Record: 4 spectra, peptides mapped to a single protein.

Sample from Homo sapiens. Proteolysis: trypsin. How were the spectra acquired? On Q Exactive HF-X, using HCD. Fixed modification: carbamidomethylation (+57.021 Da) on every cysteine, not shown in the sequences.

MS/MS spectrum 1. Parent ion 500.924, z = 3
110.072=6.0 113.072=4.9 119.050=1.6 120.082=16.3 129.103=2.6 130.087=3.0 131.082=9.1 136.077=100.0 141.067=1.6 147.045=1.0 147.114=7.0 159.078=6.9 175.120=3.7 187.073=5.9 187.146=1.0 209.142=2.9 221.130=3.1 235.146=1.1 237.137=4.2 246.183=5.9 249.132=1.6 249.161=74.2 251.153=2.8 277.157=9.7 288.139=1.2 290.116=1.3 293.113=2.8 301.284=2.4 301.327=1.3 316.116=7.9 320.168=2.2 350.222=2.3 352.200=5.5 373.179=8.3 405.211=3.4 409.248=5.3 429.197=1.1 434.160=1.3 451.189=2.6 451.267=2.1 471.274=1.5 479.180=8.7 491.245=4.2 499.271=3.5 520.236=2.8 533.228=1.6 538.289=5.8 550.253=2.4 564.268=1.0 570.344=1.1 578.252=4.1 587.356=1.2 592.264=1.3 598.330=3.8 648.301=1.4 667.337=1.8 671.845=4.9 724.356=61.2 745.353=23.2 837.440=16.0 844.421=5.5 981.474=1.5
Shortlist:
#1 GTFTLHVPQDTER | very strong, 99%
Annotated peaks: 110.072 is immonium H; 120.082 is immonium F; 131.082 is a_2; 141.067 is b_2-H2O; 159.078 is b_2; 175.120 is y_1; 288.139 is b_3-H2O; 320.168 is b_6-H2O++; 350.222 is LHV internal; 352.200 is TLH internal; 373.179 is y_6++; 405.211 is y_3; 451.267 is TLHV internal; 491.245 is y_8++; 499.271 is FTLH internal; 520.236 is y_4; 648.301 is y_5; 671.845 is y_11++; 745.353 is y_6; 844.421 is y_7; 981.474 is y_8
Probably co-isolated: YLGEEYVK, 2+, precursor 500.76. Ions: 147.114 is y_1; 246.183 is y_2; 277.157 is b_2; 409.248 is y_3; 538.289 is y_4; 592.264 is b_5; 667.337 is y_5; 724.356 is y_6; 837.440 is y_7

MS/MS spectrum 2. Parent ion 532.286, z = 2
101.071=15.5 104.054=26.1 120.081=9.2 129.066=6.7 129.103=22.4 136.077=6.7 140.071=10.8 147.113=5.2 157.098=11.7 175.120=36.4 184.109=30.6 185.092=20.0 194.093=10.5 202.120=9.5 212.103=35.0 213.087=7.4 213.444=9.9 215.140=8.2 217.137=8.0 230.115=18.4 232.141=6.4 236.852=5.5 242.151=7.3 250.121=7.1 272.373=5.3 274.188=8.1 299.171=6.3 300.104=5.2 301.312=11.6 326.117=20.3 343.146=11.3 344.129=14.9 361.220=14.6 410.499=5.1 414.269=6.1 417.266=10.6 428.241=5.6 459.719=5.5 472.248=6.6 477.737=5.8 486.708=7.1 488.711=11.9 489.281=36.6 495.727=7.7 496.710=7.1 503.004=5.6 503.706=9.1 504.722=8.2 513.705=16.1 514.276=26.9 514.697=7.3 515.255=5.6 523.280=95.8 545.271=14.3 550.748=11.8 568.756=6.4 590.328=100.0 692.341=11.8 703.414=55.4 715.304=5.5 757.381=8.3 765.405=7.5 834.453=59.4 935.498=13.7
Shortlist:
#1 QTMLTQSVR | very strong, 99%
Annotated peaks: 101.071 is a_1; 104.054 is immonium M; 175.120 is y_1; 202.120 is a_2; 212.103 is b_2-H2O; 213.087 is b_2-NH3; 215.140 is LT internal; 230.115 is b_2; 274.188 is y_2; 343.146 is b_3-H2O; 344.129 is b_3-NH3; 361.220 is y_3; 489.281 is y_4; 523.280 is parent-H2O++; 590.328 is y_5; 703.414 is y_6; 834.453 is y_7; 935.498 is y_8

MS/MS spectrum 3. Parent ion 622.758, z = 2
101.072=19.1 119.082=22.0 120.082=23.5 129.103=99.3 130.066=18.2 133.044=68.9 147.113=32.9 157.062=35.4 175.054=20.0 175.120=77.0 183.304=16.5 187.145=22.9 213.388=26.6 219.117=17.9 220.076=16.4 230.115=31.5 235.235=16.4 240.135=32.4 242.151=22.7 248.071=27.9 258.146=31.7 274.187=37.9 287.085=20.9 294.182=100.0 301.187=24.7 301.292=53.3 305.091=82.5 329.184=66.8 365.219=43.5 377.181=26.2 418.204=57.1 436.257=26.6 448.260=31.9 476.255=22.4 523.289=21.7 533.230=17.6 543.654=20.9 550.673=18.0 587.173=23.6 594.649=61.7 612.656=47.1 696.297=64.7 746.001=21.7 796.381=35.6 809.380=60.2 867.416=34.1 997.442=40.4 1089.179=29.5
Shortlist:
#1 CSGMLYDQDR | very strong, 99%
Annotated peaks: 101.072 is immonium Q; 133.044 is a_1; 175.120 is y_1; 220.076 is a_2; 248.071 is b_2; 287.085 is b_3-H2O; 305.091 is b_3; 418.204 is y_3; 533.230 is y_4; 696.297 is y_5; 809.380 is y_6; 997.442 is y_8

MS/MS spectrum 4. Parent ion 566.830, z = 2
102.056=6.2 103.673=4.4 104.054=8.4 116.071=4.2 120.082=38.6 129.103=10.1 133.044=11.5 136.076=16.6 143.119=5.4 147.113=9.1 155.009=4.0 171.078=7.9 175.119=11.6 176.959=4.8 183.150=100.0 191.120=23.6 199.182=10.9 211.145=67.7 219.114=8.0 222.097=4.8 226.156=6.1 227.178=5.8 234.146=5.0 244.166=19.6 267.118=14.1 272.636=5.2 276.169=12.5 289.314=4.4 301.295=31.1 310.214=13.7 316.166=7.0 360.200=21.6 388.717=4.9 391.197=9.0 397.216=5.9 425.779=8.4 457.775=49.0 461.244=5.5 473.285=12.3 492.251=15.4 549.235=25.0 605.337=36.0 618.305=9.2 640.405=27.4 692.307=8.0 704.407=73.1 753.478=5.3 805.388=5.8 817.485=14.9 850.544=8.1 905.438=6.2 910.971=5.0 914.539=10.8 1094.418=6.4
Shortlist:
#1 FAPIVLTM(+15.99)PK | very strong, 99%
Annotated peaks: 104.054 is immonium M; 120.082 is immonium F; 129.103 is y_1-H2O; 147.113 is y_1; 191.120 is a_2; 219.114 is b_2; 226.156 is y_2-H2O; 244.166 is y_2; 310.214 is PIV internal; 316.166 is b_3; 391.197 is y_3; 425.779 is y_8-CH4SO++; 457.775 is y_8++; 461.244 is VLTM(+15.99) internal; 492.251 is y_4; 605.337 is y_5; 640.405 is y_6-CH4SO; 704.407 is y_6; 817.485 is y_7; 850.544 is y_8-CH4SO; 914.539 is y_8

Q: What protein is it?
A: Cartilage intermediate layer protein 1 (CILP, O75339).

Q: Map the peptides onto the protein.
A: QTMLTQSVR (23-31), FAPIVLTMPK (282-291), GTFTLHVPQDTER (524-536), CSGMLYDQDR (1010-1019).

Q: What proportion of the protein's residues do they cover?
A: Coverage = 42/1184 residues = 4%.